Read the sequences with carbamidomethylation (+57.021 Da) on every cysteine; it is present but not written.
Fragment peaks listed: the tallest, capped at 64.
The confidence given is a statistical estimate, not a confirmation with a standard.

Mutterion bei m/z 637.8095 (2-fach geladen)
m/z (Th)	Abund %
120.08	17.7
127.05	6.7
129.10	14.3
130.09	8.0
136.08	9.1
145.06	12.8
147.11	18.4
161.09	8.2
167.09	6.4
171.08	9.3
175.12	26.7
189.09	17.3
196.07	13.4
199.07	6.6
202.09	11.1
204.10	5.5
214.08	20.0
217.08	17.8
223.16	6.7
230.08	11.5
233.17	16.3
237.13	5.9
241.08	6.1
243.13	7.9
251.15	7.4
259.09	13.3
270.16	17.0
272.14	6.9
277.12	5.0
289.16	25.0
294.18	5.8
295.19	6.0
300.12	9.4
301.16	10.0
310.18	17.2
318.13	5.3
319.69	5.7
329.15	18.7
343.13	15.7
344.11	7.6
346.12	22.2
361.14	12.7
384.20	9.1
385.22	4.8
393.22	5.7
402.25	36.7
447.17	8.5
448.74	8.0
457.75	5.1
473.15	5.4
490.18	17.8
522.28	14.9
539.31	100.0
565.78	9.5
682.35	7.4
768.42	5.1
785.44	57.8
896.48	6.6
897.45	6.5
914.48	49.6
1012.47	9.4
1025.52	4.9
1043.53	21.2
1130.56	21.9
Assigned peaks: y1+ +R = 175.12, y2+ +N = 289.16, y3+ +I = 402.25, y4+ +H = 539.31, y5++ +V = 319.69, y6+ +F = 785.44, y6++ = 393.22, y7+ +E = 914.48, y7++ = 457.75, y8+ +E = 1043.53, y9+ +S = 1130.56, y9++ = 565.78, b1+ +[Carbamyl]-T = 145.06, b3+ +SE = 361.14, b4+ +E = 490.18, y2-NH3+ = 272.14, y3-NH3+ = 385.22, y4-NH3+ = 522.28, y6-NH3+ = 768.42, y7-H2O+ = 896.48, y7-H2O++ = 448.74, y8-H2O+ = 1025.52, b2-H2O+ = 214.08, b3-H2O+ = 343.13, internal SE-CO = 189.09, internal SE-H2O = 199.07, internal SE = 217.08, internal HI-CO = 223.16, internal VH = 237.13, internal EE-H2O = 241.08, internal HI = 251.15, internal EE = 259.09, internal EF = 277.12, internal SEE = 346.12, internal FVH = 384.20, immonium F = 120.08
Plausible peptides:
1. [Carbamyl]-TSEEFVHINR - 99%
Elemental formula: C54H83N17O19
Monoisotopic mass: 1273.6051 Da
Share of listed intensity explained: 69%
Organism: Homo sapiens

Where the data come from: The specimen is from Homo sapiens. Digested with trypsin. The fragments were produced by HCD.